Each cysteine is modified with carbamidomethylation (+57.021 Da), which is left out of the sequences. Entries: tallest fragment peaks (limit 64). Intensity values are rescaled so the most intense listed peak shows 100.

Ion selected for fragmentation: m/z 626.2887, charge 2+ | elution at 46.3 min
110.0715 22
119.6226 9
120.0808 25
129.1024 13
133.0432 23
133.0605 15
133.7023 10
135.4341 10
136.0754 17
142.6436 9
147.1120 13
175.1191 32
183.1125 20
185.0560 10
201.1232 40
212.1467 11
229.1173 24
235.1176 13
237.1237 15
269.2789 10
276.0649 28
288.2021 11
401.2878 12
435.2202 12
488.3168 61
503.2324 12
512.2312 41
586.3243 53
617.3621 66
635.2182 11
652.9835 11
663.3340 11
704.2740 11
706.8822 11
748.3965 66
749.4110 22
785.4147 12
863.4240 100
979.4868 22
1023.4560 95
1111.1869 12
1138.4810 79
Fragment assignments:
y1 +R	175.1191
y2 +I	288.2021
y3 +I	401.2878
y4 +S	488.3168
y5 +E	617.3621
y6 +M	748.3965
y7 +D	863.4240
y8 +C	1023.4560
y8 2+	512.2312
y9 +D	1138.4810
b2 +LD	229.1173
b5 +CDM	635.2182
y8-H2O 2+	503.2324
a2	201.1232
internal-DC	276.0649
C(cam) immonium	133.0432
Proposed peptides:
  LDCDMESIIR (almost certain)
Mods: only the fixed ones | Chemical formula: C50H86N14O19S2 | Calculated monoisotopic mass: 1250.5635 Da | Intensity explained: 64% | Cleavages seen: 9 of 9 | Residues whose order the peaks leave open: none

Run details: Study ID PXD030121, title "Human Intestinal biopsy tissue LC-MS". Organism of origin: Homo sapiens. Sample details: material: colon biopsy tissue; clinical group: severe ulcerative colitis; treatment: none (no infliximab history). Protein digestion was performed with trypsin. Spectra were acquired by HCD fragmentation; the instrument was Orbitrap Exploris 480.